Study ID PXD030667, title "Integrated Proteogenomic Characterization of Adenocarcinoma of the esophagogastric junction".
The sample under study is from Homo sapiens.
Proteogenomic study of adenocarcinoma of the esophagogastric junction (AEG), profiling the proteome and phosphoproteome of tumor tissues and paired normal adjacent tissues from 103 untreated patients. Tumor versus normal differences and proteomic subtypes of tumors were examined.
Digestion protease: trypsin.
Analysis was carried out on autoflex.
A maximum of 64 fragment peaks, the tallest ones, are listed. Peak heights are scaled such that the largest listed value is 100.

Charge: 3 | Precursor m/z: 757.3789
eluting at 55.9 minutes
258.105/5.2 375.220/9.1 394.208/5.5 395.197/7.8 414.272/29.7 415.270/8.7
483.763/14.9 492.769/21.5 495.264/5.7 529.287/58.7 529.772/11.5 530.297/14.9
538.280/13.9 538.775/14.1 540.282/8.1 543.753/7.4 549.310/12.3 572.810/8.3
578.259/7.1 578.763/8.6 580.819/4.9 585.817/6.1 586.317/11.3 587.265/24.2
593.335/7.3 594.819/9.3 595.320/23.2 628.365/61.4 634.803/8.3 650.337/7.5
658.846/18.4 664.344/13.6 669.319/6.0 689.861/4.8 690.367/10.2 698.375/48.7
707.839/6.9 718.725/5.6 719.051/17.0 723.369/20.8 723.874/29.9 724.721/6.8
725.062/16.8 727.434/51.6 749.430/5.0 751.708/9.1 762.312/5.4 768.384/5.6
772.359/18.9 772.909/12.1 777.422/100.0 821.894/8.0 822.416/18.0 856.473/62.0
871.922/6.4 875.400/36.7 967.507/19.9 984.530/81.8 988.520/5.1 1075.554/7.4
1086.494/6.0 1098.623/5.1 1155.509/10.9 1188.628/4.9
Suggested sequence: HGISTVS(+79.97)LPNSLQEVVDPLGK 0.80; HGIST(+79.97)VSLPNSLQEVVDPLGK 0.10; HGIS(+79.97)TVSLPNSLQEVVDPLGK 0.05
Protein match: DENN domain-containing protein 4C (DENND4C, Q5VZ89)
Protein's organism: Homo sapiens
Measured neutral mass: 2269.115 Da
Marked peaks (top candidate): QE internal = 258.105 | b4 = 395.197 | y4 = 414.272 | y9-H2O 2+ = 483.763 | y9 2+ = 492.769 | b11-H3PO4 2+ = 538.280 | b10 2+ = 543.753 | y10 2+ = 549.310 | b11-H2O 2+ = 578.259 | b11-H2O 2+ iso1 = 578.763 | b11 2+ = 587.265 | b12-H3PO4 2+ = 594.819 | b6 = 595.320 | y6 = 628.365 | b12-H2O 2+ = 634.803 | b13-H3PO4 2+ = 658.846 | b7-H3PO4 = 664.344 | PNSLQE internal = 669.319 | y13-NH3 2+ = 689.861 | y13 2+ = 698.375 | b13 2+ = 707.839 | b14-H3PO4 2+ = 723.369 | b14-H3PO4 2+ iso1 = 723.874 | p-H3PO4 3+ = 724.721 | p-H3PO4 3+ iso1 = 725.062 | y7 = 727.434 | p-NH3 3+ = 751.708 | b7 = 762.312 | b14 2+ = 772.359 | b15-H3PO4 2+ = 772.909 | b8-H3PO4 = 777.422 | b15 2+ = 821.894 | y8 = 856.473 | b8 = 875.400 | y9-NH3 = 967.507 | y9 = 984.530 | b10-H3PO4 = 988.520 | b11-H3PO4 = 1075.554 | b10 = 1086.494 | b11-H2O = 1155.509 | b12-H3PO4 = 1188.628